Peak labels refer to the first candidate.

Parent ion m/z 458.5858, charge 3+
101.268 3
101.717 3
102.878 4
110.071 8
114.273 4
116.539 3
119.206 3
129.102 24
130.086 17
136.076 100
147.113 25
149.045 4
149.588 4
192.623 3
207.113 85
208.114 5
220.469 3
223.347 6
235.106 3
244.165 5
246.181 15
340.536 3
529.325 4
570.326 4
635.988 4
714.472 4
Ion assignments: imm(H) 110.071, y1-H2O 129.102, y1-NH3 130.086, imm(Y) 136.076, y1 147.113, a2 207.113, a2 isotope 208.114, b2 235.106, y2 246.181, y10++ 570.326, y6 714.472
Rank 1: AYNSSHLELIVK
Chance of being right: 0.90
Other contenders: none in contention
Mods: none | Chemical formula: C62H100N16O19 | Monoisotopic mass: 1372.7351 Da | Mass error: +0.4 ppm | Bonds covered: 4 of 11 | Taxon: Nitrososphaera viennensis | Observed mass: 1372.736 Da | Order not fixed by the main ion series: A1-Y2, N3-H6, L7-I10

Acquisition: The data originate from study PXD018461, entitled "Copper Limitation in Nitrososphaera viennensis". Source species: Nitrososphaera viennensis EN76. Recorded for this sample: strain: EN76; material: cells; treatment: copper limitation (TETA chelator); time: 13 days; extract: TRIzol protein extract. Digestion: trypsin. Instrument for these spectra: Q Exactive Plus. Charge deconvolution was applied to those fragments whose charge was readable.